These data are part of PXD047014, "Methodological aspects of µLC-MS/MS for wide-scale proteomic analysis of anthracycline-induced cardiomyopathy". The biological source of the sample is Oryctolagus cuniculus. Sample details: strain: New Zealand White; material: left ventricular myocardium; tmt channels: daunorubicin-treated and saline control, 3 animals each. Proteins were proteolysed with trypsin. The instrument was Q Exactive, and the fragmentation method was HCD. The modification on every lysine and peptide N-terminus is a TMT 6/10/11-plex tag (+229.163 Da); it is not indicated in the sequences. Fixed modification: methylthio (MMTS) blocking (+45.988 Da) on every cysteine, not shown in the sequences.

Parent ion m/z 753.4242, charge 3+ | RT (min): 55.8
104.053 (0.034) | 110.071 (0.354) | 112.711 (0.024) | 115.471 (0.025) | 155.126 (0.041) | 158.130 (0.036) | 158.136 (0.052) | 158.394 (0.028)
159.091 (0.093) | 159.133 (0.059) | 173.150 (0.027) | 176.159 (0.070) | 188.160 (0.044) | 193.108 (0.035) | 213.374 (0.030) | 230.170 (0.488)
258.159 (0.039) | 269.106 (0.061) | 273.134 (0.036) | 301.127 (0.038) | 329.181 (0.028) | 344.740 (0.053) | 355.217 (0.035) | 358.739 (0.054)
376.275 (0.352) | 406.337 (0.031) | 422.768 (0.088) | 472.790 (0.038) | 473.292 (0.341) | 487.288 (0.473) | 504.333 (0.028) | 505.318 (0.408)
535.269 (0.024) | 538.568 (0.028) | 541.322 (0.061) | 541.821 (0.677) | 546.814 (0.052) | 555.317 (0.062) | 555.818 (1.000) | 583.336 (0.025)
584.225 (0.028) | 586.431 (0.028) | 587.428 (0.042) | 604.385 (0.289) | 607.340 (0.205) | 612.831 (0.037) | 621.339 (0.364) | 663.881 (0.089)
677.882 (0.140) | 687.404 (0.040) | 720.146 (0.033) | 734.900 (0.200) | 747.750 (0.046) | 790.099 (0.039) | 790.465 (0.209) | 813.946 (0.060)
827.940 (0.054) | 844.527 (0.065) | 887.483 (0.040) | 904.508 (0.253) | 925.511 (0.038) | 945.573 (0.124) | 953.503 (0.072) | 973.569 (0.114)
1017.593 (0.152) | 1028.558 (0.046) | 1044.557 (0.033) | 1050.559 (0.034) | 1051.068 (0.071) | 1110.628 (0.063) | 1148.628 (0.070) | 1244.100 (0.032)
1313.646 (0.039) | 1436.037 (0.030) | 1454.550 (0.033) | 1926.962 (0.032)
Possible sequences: {"KEQEHMINWVEK": "firm"}
Modifications: only the fixed ones
Chemical formula: C93[13C]12H167N22[15N]3O27S
Monoisotopic mass: 2257.2498 Da
Error: +0.4 ppm
Intensity explained: 66%
Cleavages seen: 11 of 11
Neutral mass: 2257.251 Da
Stretches of unproven order: none
Interpreted peaks: 555.818 -> b5++ | 230.170 -> whole tag | 487.288 -> b4++ | 505.318 -> y2 | 621.339 -> b6++ | 110.071 -> imm(H) | 376.275 -> y1 | 604.385 -> y3 | 904.508 -> y5 | 790.465 -> y4 | 734.900 -> b8++ | 1017.593 -> y6 | 677.882 -> b7++ | 945.573 -> a4 | 973.569 -> b4 | 159.091 -> imm(W) | 422.768 -> b3++ | 1148.628 -> y7 | 844.527 -> b3 | 1110.628 -> b5 | 269.106 -> internal-HM | 827.940 -> b9++ | 358.739 -> b2++ | 546.814 -> b5-H2O++ | 747.750 -> parent-NH3+++ | 587.428 -> b1 | 887.483 -> y5-NH3 | 301.127 -> internal-NW | 612.831 -> b6-NH3++ | 273.134 -> internal-NW-CO | 104.053 -> imm(M)